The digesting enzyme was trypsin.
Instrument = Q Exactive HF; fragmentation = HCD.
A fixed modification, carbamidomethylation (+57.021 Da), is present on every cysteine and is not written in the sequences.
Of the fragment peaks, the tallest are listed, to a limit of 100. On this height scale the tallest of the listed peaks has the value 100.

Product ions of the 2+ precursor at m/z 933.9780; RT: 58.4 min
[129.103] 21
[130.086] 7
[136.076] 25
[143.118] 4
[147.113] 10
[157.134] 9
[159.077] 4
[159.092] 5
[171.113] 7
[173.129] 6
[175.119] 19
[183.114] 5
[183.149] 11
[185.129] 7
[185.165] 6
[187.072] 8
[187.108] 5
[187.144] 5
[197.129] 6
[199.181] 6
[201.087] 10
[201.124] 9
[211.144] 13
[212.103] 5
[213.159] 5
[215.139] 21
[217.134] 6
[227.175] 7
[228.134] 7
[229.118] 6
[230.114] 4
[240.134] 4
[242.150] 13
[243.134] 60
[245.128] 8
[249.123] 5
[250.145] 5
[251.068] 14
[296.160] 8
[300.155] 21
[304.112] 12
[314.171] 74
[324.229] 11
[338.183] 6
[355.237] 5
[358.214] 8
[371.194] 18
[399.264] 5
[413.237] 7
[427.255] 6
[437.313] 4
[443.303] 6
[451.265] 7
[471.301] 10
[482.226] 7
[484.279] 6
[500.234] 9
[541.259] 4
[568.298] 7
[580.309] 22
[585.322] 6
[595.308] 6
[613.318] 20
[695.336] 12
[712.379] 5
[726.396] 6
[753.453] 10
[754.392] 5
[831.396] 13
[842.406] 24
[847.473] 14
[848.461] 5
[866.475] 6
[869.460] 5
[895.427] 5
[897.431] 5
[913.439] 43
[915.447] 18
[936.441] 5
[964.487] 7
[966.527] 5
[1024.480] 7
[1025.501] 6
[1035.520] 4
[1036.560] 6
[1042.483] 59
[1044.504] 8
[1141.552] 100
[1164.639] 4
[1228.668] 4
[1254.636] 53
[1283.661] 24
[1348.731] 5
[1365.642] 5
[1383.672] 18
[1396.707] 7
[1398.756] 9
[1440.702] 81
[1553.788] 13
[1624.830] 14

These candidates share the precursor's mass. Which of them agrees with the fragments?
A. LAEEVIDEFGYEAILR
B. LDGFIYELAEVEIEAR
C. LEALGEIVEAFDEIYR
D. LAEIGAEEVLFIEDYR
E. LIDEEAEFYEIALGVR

C, which is LEALGEIVEAFDEIYR. Looking at matched b and y ions, we get 4 for A, 2 for B, 20 for C, 11 for D and 3 for E.

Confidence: confident
Peak assignments: y9 (1141.552), y12 (1440.702), b3 (314.171), b2 (243.134), y8 (1042.483), y10 (1254.636), y7 (913.439), Y immonium (136.076), y6 (842.406), y4 (580.309), a2 (215.139), int. LGE (300.155), b6 (613.318), y1 (175.119), int. EALG (371.194), y11 (1383.672), y14 (1624.830), int. ALG (242.150), y13 (1553.788), y5 (695.336), int. EA (201.087), int. AL-CO (157.134), int. VE-CO (201.124), int. GE (187.072), b3-H2O (296.160), y3 (451.265), int. LGEI (413.237), int. AL (185.129), int. LG (171.113), y8-H2O (1024.480), a6 (585.322), y2 (338.183), b4 (427.255), b6-H2O (595.308), b7 (726.396), int. VE (229.118), b5 (484.279), int. IV-CO (185.165), int. IV (213.159), y7-H2O (895.427), int. GE-CO (159.077), int. LG-CO (143.118)